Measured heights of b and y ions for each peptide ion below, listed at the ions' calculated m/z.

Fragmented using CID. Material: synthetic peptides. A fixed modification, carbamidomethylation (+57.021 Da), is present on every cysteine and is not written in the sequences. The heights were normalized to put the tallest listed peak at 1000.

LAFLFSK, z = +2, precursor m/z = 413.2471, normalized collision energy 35
185.128   270 = b2
234.145   10 = y2
321.186   50 = y5²⁺
332.197   50 = b3
381.213   70 = y3
445.281   20 = b4
494.297   100 = y4
641.366   1000 = y5
712.403   120 = y6

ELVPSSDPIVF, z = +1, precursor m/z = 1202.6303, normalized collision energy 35
439.255   10 = b4
475.292   160 = y4
590.318   20 = y5
677.350   10 = y6
728.346   100 = b7
825.399   50 = b8
861.435   1000 = y8
938.483   190 = b9
960.504   140 = y9
1037.551   580 = b10

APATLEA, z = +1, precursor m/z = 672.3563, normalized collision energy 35
219.098   20 = y2
240.134   30 = b3
332.182   10 = y3
341.182   160 = b4
433.229   80 = y4
454.266   620 = b5
504.266   30 = y5
583.309   1000 = b6
601.319   120 = y6

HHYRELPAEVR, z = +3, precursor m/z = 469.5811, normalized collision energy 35
175.119   40 = y1
202.119   20 = y3²⁺
274.187   430 = y2
275.125   160 = b2
286.164   80 = y5²⁺
297.648   30 = b4²⁺
362.170   50 = b5²⁺
403.230   20 = y3
418.712   310 = b6²⁺
474.267   20 = y4
485.277   20 = y8²⁺
502.757   40 = b8²⁺
567.278   1000 = b9²⁺
571.320   270 = y5
616.812   30 = b10²⁺
635.339   850 = y10²⁺
684.404   20 = y6
836.416   60 = b6

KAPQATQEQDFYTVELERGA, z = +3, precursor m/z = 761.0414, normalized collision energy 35
297.192   23 = b3
303.178   163 = y3
387.211   47 = y7²⁺
427.722   47 = b8²⁺
432.220   396 = y4
437.735   70 = y8²⁺
491.751   70 = b9²⁺
496.288   70 = b5
519.267   47 = y9²⁺
545.304   465 = y5
549.265   116 = b10²⁺
592.801   70 = y10²⁺
597.336   116 = b6
622.799   256 = b11²⁺
674.347   1000 = y6
704.331   512 = b12²⁺
714.344   70 = y12²⁺
725.394   442 = b7
754.854   47 = b13²⁺
773.415   326 = y7
778.865   47 = y13²⁺
804.389   581 = b14²⁺
854.437   70 = b8
868.910   605 = b15²⁺
874.463   488 = y8
893.418   47 = y15²⁺
925.452   651 = b16²⁺
928.937   47 = y16²⁺
982.495   116 = b9
989.973   581 = b17²⁺
992.966   47 = y17²⁺
1037.526   233 = y9
1041.492   163 = y18²⁺
1068.024   791 = b18²⁺
1077.011   116 = y19²⁺
1096.535   163 = b19²⁺
1097.522   186 = b10
1184.595   23 = y10
1244.591   93 = b11
1299.622   23 = y11
1407.654   47 = b12

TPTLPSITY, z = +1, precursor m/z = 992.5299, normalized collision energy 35
396.213   20 = y3
413.239   90 = b4
510.292   10 = b5
580.298   1000 = y5
597.324   50 = b6
693.382   160 = y6
710.408   340 = b7
794.429   30 = y7
811.456   150 = b8
891.482   20 = y8

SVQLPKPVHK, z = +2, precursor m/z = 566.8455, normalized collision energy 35
187.108   80 = b2
284.172   40 = y2
315.166   450 = b3
353.224   30 = y6²⁺
383.240   30 = y3
409.766   80 = y7²⁺
428.250   150 = b4
473.795   280 = y8²⁺
480.293   230 = y4
493.793   230 = b9²⁺
523.329   20 = y9²⁺
525.303   20 = b5
608.388   30 = y5
705.441   1000 = y6
818.525   210 = y7
849.519   120 = b8
946.583   50 = y8
986.578   230 = b9